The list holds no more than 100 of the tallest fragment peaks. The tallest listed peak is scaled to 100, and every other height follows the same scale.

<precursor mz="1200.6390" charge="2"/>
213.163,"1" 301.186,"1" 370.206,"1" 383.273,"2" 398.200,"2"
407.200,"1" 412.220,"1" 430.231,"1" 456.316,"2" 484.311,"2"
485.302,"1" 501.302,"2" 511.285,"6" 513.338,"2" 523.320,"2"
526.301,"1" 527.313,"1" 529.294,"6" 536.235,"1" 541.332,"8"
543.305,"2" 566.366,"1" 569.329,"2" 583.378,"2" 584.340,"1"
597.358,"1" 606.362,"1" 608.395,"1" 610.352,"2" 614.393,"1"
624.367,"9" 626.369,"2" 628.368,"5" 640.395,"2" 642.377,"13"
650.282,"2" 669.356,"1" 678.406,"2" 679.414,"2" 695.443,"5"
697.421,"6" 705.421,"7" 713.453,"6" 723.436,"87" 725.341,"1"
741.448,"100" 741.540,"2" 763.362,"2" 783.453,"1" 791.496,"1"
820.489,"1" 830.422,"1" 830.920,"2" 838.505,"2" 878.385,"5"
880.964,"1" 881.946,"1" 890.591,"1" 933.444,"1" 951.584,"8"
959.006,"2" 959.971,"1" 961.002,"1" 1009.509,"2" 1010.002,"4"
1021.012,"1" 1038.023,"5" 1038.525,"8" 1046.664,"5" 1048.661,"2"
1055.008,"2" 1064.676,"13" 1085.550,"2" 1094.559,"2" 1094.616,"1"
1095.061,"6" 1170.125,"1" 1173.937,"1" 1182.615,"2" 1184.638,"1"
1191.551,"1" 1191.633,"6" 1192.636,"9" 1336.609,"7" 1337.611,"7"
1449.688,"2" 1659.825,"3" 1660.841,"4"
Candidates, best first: {"LVLGTGTVPILPDFVDLNEMEK": "99%"}
Calculated monoisotopic mass: 2399.2658 Da; Error: -1.0 ppm; Intensity explained: 74%; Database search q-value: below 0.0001; Precursor neutral mass: 2399.263 Da; Stretches of unproven order: L1-V2, P12-V15, M20-K22
Peak labels: 213.163 is b2 | 407.200 is y3 | 456.316 is a5 | 484.311 is b5 | 513.338 is a6 | 523.320 is b6-H2O | 536.235 is y4 | 541.332 is b6 | 624.367 is b7-H2O | 642.377 is b7 | 650.282 is y5 | 713.453 is a8 | 723.436 is b8-H2O | 725.341 is y12++ | 741.448 is b8 | 763.362 is y6 | 820.489 is b9-H2O | 830.422 is y14++ | 830.920 is y14++ 13C | 838.505 is b9 | 878.385 is y7 | 951.584 is b10 | 1009.509 is y18++ | 1010.002 is y18++ 13C | 1038.023 is y19++ | 1038.525 is y19++ 13C | 1046.664 is b11-H2O | 1064.676 is b11 | 1085.550 is y20-H2O++ | 1094.559 is y20++ | 1191.633 is precursor-H2O++ | 1336.609 is y11 | 1337.611 is y11 13C | 1449.688 is y12 | 1659.825 is y14 | 1660.841 is y14 13C

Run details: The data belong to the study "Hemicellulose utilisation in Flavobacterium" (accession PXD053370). Taxonomy: Flavobacterium sp. F52. Enzymatic digestion was performed using trypsin. The experiment used Orbitrap Fusion as its mass spectrometer.